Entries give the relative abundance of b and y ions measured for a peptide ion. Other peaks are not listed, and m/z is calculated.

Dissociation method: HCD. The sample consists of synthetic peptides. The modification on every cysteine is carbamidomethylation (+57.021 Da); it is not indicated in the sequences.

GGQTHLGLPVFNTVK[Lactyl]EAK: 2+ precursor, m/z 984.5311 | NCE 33
1374.763(25) [y(12)]
1204.657(27) [y(10)]
764.405(45) [b(8)]
651.321(25) [b(7)]
646.377(16) [y(5)]
594.299(34) [b(6)]
547.309(43) [y(4)]
481.215(46) [b(5)]
218.150(100) [y(2)]
147.113(33) [y(1)]

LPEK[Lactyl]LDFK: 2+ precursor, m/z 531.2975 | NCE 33
948.504(46) [y(7)]
851.451(38) [y(6)]
768.414(13) [b(6)]
722.408(25) [y(5)]
653.387(1) [b(5)]
540.303(14) [b(4)]
522.292(12) [y(4)]
474.755(100) [y(7) 2+]
458.245(1) [b(7) 2+]
409.208(9) [y(3)]
361.708(1) [y(5) 2+]
340.187(3) [b(3)]
294.181(85) [y(2)]
211.144(16) [b(2)]
147.113(27) [y(1)]

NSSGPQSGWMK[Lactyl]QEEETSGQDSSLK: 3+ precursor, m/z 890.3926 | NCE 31
1489.638(13) [b(13)]
1437.634(35) [y(13)]
1360.595(7) [b(12)]
1309.575(52) [y(12)]
1232.536(23) [b(11)]
1180.533(100) [y(11)]
1162.521(9) [y(20) 2+]
1161.974(3) [b(21) 2+]
1118.458(2) [b(20) 2+]
1051.490(73) [y(10)]
1032.420(32) [b(10)]
922.448(74) [y(9)]
901.380(23) [b(9)]
874.365(6) [b(15) 2+]
821.400(93) [y(8)]
819.379(6) [y(14) 2+]
809.844(12) [b(14) 2+]
745.322(35) [b(13) 2+]
734.368(60) [y(7)]
715.301(7) [b(8)]
677.346(20) [y(6)]
658.279(29) [b(7)]
616.772(6) [b(11) 2+]
549.288(43) [y(5)]
443.188(11) [b(5)]
434.261(60) [y(4)]
411.204(23) [y(8) 2+]
347.229(22) [y(3)]
346.136(16) [b(4)]
339.177(12) [y(6) 2+]
260.197(29) [y(2)]
202.082(48) [b(2)]
147.113(90) [y(1)]

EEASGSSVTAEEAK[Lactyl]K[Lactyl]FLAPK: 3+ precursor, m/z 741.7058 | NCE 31
1749.927(1) [y(15)]
1476.794(2) [y(12)]
1448.639(5) [b(14)]
1375.747(1) [y(11)]
1304.710(1) [y(10)]
1177.485(1) [b(12)]
1175.667(14) [y(9)]
1046.625(8) [y(8)]
975.587(16) [y(7)]
919.400(6) [b(10)]
875.467(2) [y(15) 2+]
848.363(14) [b(9)]
831.951(1) [y(14) 2+]
775.471(21) [y(6)]
747.316(5) [b(8)]
724.823(1) [b(14) 2+]
688.377(2) [y(11) 2+]
648.247(2) [b(7)]
588.337(3) [y(9) 2+]
575.355(15) [y(5)]
523.816(1) [y(8) 2+]
488.297(2) [y(7) 2+]
428.287(10) [y(4)]
330.130(9) [b(3)]
315.203(59) [y(3)]
259.092(18) [b(2)]
244.166(100) [y(2)]
147.113(51) [y(1)]

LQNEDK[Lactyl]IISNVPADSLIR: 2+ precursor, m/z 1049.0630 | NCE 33
1855.976(5) [y(16)]
1612.891(11) [y(14)]
1497.864(11) [y(13)]
1297.747(36) [y(12)]
1184.663(87) [y(11)]
1071.579(81) [y(10)]
1026.547(2) [b(8)]
984.547(24) [y(9)]
913.463(7) [b(7)]
870.504(18) [y(8)]
800.378(11) [b(6)]
771.436(100) [y(7)]
674.383(2) [y(6)]
603.346(2) [y(5)]
600.262(6) [b(5)]
488.319(43) [y(4)]
485.235(7) [b(4)]
356.193(6) [b(3)]
288.203(4) [y(2)]
242.150(20) [b(2)]
175.119(24) [y(1)]

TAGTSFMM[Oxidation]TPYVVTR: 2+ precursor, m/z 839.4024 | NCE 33
1113.543(15) [y(9)]
982.503(15) [y(8)]
835.467(15) [y(7)]
734.420(34) [y(6)]
375.235(9) [y(3)]
276.167(10) [y(2)]
230.114(11) [b(3)]
175.119(100) [y(1)]
173.092(17) [b(2)]

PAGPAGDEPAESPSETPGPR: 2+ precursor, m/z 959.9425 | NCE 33
1750.788(3) [y(18)]
1596.714(7) [y(16)]
1525.677(16) [y(15)]
1468.655(9) [y(14)]
1353.628(23) [y(13)]
1224.585(100) [y(12)]
1127.533(7) [y(11)]
1079.464(3) [b(12)]
1056.496(11) [y(10)]
927.453(28) [y(9)]
875.898(6) [y(18) 2+]
847.387(6) [y(17) 2+]
840.421(30) [y(8)]
743.368(4) [y(7)]
695.299(13) [b(8)]
612.796(3) [y(12) 2+]
566.257(18) [b(7)]
527.294(17) [y(5)]
451.230(5) [b(6)]
426.246(17) [y(4)]
394.208(9) [b(5)]
226.119(23) [b(3)]
175.119(17) [y(1)]
169.097(8) [b(2)]

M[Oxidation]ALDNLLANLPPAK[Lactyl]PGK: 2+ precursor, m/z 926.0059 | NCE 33
1350.709(3) [b(13)]
1290.778(3) [y(12)]
1177.694(9) [y(11)]
1085.566(6) [b(10)]
1064.610(15) [y(10)]
993.573(8) [y(9)]
972.482(3) [b(9)]
879.530(6) [y(8)]
766.446(100) [y(7)]
674.318(11) [b(6)]
669.393(8) [y(6)]
561.234(7) [b(5)]
501.303(14) [y(4)]
447.191(9) [b(4)]
332.164(14) [b(3)]
301.187(57) [y(3)]
219.080(14) [b(2)]
204.134(11) [y(2)]
147.113(16) [y(1)]

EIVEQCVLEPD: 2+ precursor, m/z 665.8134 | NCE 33
858.403(7) [b(7)]
759.334(6) [b(6)]
599.304(3) [b(5)]
471.245(5) [b(4)]
342.202(3) [b(3)]
243.134(15) [b(2)]
231.098(100) [y(2)]
134.045(5) [y(1)]

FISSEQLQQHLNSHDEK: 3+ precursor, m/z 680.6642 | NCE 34
1235.576(18) [y(10)]
1107.518(20) [y(9)]
979.459(48) [y(8)]
890.416(100) [y(15) 2+]
846.900(31) [y(14) 2+]
842.400(39) [y(7)]
729.316(28) [y(6)]
674.834(17) [y(11) 2+]
615.273(19) [y(5)]
554.263(18) [y(9) 2+]
528.241(19) [y(4)]
391.182(21) [y(3)]
348.192(11) [b(3)]
276.155(32) [y(2)]
261.160(38) [b(2)]
147.113(29) [y(1)]

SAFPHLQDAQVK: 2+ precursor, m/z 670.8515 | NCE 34
1194.590(7) [b(11)]
1182.627(5) [y(10)]
1095.522(28) [b(10)]
1035.558(75) [y(9)]
967.463(18) [b(9)]
938.505(38) [y(8)]
896.426(14) [b(8)]
801.446(72) [y(7)]
781.399(7) [b(7)]
688.362(33) [y(6)]
653.341(15) [b(6)]
627.336(3) [y(11) 2+]
591.817(12) [y(10) 2+]
560.304(15) [y(5)]
540.257(14) [b(5)]
518.283(100) [y(9) 2+]
484.235(2) [b(9) 2+]
469.756(86) [y(8) 2+]
445.277(32) [y(4)]
403.198(3) [b(4)]
374.240(4) [y(3)]
306.145(13) [b(3)]
246.181(27) [y(2)]
159.076(21) [b(2)]
147.113(52) [y(1)]

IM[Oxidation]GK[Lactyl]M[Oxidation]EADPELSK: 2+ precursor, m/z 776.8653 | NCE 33
1292.604(10) [y(11)]
759.388(27) [y(7)]
688.351(12) [y(6)]
573.324(100) [y(5)]
347.229(39) [y(3)]
261.127(24) [b(2)]
234.145(38) [y(2)]
147.113(71) [y(1)]

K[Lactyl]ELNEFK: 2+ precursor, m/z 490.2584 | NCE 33
833.404(3) [b(6)]
779.393(82) [y(6)]
686.336(18) [b(5)]
650.351(100) [y(5)]
557.293(8) [b(4)]
537.267(37) [y(4)]
443.250(22) [b(3)]
423.224(18) [y(3)]
330.166(52) [b(2)]
294.181(84) [y(2)]
147.113(82) [y(1)]